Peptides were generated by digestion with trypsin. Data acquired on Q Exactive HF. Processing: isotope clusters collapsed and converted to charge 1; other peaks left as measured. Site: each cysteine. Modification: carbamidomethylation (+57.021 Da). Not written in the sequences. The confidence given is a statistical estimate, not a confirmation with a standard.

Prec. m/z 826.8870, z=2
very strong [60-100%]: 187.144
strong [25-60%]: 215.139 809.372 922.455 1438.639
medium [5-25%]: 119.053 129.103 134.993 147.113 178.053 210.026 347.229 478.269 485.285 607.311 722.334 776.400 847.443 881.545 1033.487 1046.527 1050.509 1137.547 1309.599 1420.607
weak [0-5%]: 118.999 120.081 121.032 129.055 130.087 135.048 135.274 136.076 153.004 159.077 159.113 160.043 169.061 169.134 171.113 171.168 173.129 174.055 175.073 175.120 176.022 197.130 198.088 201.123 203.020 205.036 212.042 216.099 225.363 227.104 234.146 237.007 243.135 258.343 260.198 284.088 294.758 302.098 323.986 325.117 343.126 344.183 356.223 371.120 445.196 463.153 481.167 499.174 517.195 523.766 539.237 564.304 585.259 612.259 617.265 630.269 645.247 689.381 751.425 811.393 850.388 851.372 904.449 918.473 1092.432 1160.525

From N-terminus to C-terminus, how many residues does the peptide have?
Residue count: 15.

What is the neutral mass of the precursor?
By the relation M = (m/z − 1.00728) × 2, M is 1651.759 Da.

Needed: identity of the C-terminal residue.
That is lysine (K).

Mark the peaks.
y1: 147.11
y2: 260.20
y3: 347.23
y4: 478.27
y5: 607.31
y6: 722.33
y7: 809.37
y8: 922.46
y9: 1050.51
y10: 1137.55
y12: 1309.60
y13: 1438.64
b2: 215.14
b3: 344.18
y1-H2O: 129.10
y1-NH3: 130.09
y8-H2O: 904.45
y9-NH3: 1033.49
y13-H2O: 1420.61
b2-H2O: 197.13
b6-H2O: 585.26
a2: 187.14
internal LS-CO: 173.13
internal SQ-H2O: 198.09
internal LS: 201.12
internal SQ: 216.10
internal IE: 243.14
internal EGD-H2O: 284.09
internal EGD: 302.10
internal LSDE: 445.20
internal SDEM: 463.15

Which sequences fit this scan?
TIEGDSQLSDEMSIK - secure, 99%